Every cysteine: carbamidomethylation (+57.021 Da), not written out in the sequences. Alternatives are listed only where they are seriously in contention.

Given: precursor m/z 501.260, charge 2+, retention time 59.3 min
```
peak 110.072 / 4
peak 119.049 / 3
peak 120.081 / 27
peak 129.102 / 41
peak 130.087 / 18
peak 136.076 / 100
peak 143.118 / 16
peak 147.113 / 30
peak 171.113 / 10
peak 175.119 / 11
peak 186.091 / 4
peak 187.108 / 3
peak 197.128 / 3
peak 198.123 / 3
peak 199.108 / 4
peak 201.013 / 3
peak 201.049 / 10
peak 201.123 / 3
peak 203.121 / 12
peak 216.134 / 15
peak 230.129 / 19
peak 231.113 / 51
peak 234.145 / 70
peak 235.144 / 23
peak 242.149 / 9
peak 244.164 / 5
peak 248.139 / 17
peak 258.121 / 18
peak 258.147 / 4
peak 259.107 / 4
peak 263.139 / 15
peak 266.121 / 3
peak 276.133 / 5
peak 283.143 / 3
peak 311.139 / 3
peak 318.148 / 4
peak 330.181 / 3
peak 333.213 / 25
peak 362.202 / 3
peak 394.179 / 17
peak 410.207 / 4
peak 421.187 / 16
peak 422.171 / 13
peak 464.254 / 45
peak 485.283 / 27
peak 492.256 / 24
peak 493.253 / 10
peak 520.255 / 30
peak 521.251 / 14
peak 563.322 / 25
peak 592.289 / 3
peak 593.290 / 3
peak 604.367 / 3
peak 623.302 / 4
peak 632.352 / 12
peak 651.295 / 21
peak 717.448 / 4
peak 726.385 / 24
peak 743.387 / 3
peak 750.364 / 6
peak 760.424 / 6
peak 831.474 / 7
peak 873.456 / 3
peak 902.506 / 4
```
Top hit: QFYVMVSK [very strong, 99%]
PTMs: none | Monoisotopic mass: 1000.5052 Da | Backbone bonds with an ion: 7 of 7 | Observed mass: 1000.505 Da
Fragment ions: imm(Y) 136.08; y2 234.15; y4 464.25; y1-H2O 129.10; b4-H2O 520.26; y1 147.11; imm(F) 120.08; y3 333.21; y5 563.32; prec-H2O²⁺ 492.26; y6 726.39; internal YV-CO 235.14; b5-H2O 651.30; b2-H2O 258.12; y1-NH3 130.09; internal YVM 394.18; a2 248.14; b3-H2O 421.19; y2-H2O 216.13; internal YV 263.14; b3-NH3 422.17; b6-H2O 750.36; b2 276.13; internal MVS 318.15; b2-NH3 259.11; internal FYV 410.21; internal VS 187.11; internal FY 311.14; y7 873.46; internal FY-CO 283.14

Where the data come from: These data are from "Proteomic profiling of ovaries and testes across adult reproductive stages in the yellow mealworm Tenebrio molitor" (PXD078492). Taxon: Tenebrio molitor. Cleavage enzyme: trypsin. Tandem mass spectra were obtained on Q Exactive HF by means of HCD fragmentation.